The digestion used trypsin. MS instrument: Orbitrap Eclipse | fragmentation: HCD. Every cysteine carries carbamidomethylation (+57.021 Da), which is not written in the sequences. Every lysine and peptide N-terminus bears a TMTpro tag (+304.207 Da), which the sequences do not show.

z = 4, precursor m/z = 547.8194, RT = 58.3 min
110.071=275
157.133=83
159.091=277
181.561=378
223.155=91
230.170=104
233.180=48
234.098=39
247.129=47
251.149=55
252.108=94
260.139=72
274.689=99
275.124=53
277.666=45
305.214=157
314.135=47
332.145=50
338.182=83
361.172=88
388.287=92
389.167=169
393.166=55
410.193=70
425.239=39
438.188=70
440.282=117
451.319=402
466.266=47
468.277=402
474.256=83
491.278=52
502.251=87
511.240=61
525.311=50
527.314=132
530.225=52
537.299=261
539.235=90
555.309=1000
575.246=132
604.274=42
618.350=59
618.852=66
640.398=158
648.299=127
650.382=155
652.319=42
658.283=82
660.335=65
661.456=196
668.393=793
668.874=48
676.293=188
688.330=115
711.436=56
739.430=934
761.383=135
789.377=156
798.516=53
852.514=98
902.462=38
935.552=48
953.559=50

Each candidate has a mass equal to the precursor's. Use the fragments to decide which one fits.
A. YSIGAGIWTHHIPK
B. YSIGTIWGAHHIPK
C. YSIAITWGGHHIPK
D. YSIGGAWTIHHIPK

C, i.e. YSIAITWGGHHIPK.

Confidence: confident, 99%
Explained peaks: 110.071 Imm-H, 159.091 Imm-W, 223.155 int. HI-CO, 247.129 int. HH-CO, 251.149 int. HI, 252.108 int. GGH, 274.689 y2++, 275.124 int. HH, 305.214 intact tag, 332.145 int. GHH, 389.167 int. GGHH, 438.188 int. WGGH, 440.282 a1, 451.319 y1, 468.277 b1, 525.311 y7++, 527.314 a2, 537.299 b2-H2O, 555.309 b2, 618.350 y8++, 618.852 y8++ isotope, 640.398 a3, 650.382 b3-H2O, 661.456 y3, 668.393 b3, 668.874 y9++, 711.436 a4, 739.430 b4, 798.516 y4, 852.514 b5, 935.552 b6-H2O, 953.559 b6